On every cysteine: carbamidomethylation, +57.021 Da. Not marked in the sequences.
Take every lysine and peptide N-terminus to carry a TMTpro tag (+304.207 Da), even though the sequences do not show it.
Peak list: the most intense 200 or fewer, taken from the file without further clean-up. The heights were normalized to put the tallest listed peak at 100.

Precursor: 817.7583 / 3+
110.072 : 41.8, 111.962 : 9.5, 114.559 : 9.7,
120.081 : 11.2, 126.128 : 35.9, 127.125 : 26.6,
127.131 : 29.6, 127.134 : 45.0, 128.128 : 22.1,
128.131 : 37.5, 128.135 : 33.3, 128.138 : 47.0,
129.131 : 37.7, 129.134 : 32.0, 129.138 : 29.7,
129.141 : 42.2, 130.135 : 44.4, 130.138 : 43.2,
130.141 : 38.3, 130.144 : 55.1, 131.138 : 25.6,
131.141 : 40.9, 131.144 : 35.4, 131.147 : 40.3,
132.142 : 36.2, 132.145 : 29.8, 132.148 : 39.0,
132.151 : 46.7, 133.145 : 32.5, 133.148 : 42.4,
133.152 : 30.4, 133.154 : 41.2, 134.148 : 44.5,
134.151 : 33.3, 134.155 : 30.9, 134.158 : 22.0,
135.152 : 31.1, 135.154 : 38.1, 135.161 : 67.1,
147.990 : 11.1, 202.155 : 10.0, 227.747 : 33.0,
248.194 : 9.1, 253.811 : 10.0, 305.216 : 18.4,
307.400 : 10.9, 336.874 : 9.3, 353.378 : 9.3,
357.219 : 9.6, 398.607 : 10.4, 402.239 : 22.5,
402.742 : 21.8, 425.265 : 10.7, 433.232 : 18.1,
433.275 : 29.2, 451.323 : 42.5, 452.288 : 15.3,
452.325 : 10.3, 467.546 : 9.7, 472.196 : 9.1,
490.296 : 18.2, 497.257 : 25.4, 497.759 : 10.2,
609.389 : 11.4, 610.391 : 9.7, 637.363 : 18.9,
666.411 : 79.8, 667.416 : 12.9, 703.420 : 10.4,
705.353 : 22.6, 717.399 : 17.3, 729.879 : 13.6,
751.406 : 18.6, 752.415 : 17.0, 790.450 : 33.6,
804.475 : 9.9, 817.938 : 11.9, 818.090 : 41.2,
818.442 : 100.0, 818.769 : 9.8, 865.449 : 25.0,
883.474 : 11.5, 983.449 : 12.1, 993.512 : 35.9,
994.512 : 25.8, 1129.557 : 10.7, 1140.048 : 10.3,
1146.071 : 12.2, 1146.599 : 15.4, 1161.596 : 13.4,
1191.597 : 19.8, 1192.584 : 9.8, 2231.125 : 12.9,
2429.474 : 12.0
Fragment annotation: 110.072 is Imm-H, 120.081 is Imm-F, 126.128 is tag reporter, 127.125 is tag reporter, 127.131 is tag reporter, 127.134 is tag reporter, 128.128 is tag reporter, 128.131 is tag reporter, 128.135 is tag reporter, 128.138 is tag reporter, 129.131 is tag reporter, 129.134 is tag reporter, 129.138 is tag reporter, 129.141 is tag reporter, 130.135 is tag reporter, 130.138 is tag reporter, 130.141 is tag reporter, 130.144 is tag reporter, 131.138 is tag reporter, 131.141 is tag reporter, 131.144 is tag reporter, 131.147 is tag reporter, 132.142 is tag reporter, 132.145 is tag reporter, 132.148 is tag reporter, 132.151 is tag reporter, 133.145 is tag reporter, 133.148 is tag reporter, 133.152 is tag reporter, 133.154 is tag reporter, 134.148 is tag reporter, 134.151 is tag reporter, 134.155 is tag reporter, 134.158 is tag reporter, 135.152 is tag reporter, 135.154 is tag reporter, 135.161 is tag reporter, 305.216 is whole tag, 402.239 is y(5)^2+, 402.742 is y(5)^2+ 13C, 433.275 is b(1), 451.323 is y(1), 452.325 is y(1) 13C, 490.296 is b(2), 609.389 is y(3), 637.363 is b(3), 666.411 is y(4), 667.416 is y(4) 13C, 729.879 is y(12)^2+, 751.406 is b(4), 752.415 is b(4) 13C, 865.449 is b(5), 993.512 is b(6), 994.512 is b(6) 13C, 1161.596 is b(8), 1191.597 is y(9)
Sequence: QGFNNQPAVSGDEHGSAK
Probability: 99%
Elemental formula: C92[13C]14H165N27[15N]4O35
Monoisotopic mass: 2450.2435 Da
Precursor error: +3.9 ppm
Bond coverage: 12 of 17
From protein: Mediator of RNA polymerase II transcription subunit 12 (MED12, Q93074)
Location: 43-60
Species: Homo sapiens
Observed mass: 2450.253 Da
Order not shown by the fragments: P7-A8, S10-E13, S16-A17

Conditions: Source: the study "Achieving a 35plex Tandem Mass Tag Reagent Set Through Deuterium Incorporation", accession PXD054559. Sample species: Homo sapiens. Sample details: material: cells. Digestion: trypsin. Fragmentation mode: HCD.